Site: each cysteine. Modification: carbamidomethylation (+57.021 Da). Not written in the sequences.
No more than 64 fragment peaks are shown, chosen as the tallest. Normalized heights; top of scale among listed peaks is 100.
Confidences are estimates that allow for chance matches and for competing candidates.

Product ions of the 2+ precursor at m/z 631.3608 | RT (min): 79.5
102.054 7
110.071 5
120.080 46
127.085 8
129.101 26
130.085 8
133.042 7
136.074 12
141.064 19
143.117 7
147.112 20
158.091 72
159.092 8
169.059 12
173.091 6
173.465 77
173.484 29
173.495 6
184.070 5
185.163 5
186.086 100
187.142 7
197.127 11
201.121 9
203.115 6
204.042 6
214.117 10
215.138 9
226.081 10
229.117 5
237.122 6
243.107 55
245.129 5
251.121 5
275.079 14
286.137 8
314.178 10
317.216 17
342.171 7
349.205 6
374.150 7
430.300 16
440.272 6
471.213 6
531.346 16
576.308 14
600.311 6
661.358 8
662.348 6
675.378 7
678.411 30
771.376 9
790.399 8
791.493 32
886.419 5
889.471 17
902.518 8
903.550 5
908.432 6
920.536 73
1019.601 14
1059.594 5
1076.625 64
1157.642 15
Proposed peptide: NAGVEIFTLGIK [0.99]
Modifications: none | Cleavages seen: 9 of 11 | Protein match: Collagen alpha-1(XII) chain (H4Q32_015172, A0ABQ8LPL7) | Measured neutral mass: 1260.707 Da | Order not fixed by the main ion series: N1-A2, G10-I11
Fragment annotation: 102.054 (imm E), 120.080 (imm F), 129.101 (y1-H2O), 130.085 (y1-NH3), 147.112 (y1), 158.091 (a2), 169.059 (b2-NH3), 186.086 (b2), 187.142 (TL-CO internal), 197.127 (TL-H2O internal), 201.121 (VE-CO internal), 215.138 (TL internal), 226.081 (b3-NH3), 229.117 (VE internal), 243.107 (b3), 286.137 (GVE internal), 314.178 (a4), 317.216 (y3), 342.171 (b4), 430.300 (y4), 471.213 (b5), 531.346 (y5), 678.411 (y6), 791.493 (y7), 902.518 (y8-H2O), 920.536 (y8), 1019.601 (y9), 1059.594 (y10-NH3), 1076.625 (y10)

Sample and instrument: Taxonomy: Labeo rohita. Proteomic comparison of intestine tissue of Labeo rohita (rohu) infected with Aeromonas hydrophila versus PBS-injected controls, sampled 48 hours after challenge. Label-free discovery proteomics on four pooled samples per group, with targeted SRM validation. Conditions of this sample: material: intestine tissue; treatment: vehicle (PBS injection); time: 48 hours post infection. The peptides come from proteins digested with trypsin. MS instrument: Orbitrap Fusion | fragmentation: HCD.